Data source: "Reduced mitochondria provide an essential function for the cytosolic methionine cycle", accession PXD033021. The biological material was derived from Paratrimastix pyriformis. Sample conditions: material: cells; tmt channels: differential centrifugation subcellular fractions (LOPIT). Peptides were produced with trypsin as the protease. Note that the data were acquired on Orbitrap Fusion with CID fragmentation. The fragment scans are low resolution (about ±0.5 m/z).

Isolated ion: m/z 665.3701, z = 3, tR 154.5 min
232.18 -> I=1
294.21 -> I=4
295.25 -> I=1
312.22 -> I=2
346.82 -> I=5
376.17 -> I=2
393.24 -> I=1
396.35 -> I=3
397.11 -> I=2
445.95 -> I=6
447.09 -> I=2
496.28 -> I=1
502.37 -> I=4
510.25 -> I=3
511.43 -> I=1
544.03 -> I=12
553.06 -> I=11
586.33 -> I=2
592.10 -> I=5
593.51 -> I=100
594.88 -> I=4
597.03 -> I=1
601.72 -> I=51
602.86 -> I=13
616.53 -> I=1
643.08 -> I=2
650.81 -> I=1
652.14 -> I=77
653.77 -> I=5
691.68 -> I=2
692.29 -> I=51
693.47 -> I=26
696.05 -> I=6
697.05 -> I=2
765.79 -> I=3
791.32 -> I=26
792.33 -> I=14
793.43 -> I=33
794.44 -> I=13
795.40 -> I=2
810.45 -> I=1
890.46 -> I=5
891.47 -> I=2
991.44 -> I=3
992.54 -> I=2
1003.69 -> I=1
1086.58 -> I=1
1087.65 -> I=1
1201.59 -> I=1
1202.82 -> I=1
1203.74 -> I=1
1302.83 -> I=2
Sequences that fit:
  [TMT6plex]-YFPGVPLTVVPTFDGR: near certain
Modified residues: a TMT 6/10/11-plex tag on the N-terminus
Formula: C93[13C]4H145N20[15N]O24
Error: +0.4 ppm
Share of listed intensity explained: 82%
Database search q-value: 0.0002
Species: Paratrimastix pyriformis
Assignments: 593.51 b9-H2O^2 | 652.14 b10^2 | 692.29 y6 | 601.72 y11^2 | 793.43 b5 | 693.47 y6 iso1 | 791.32 y7 | 792.33 y7 iso1 | 794.44 b5 iso1 | 544.03 b8-H2O^2 or y10-H2O^2 | 553.06 b8^2 or y10^2 | 346.82 y6^2 | 502.37 b7^2 | 991.44 y9 | 396.35 y7^2 | 992.54 y9 iso1 | 1201.59 y11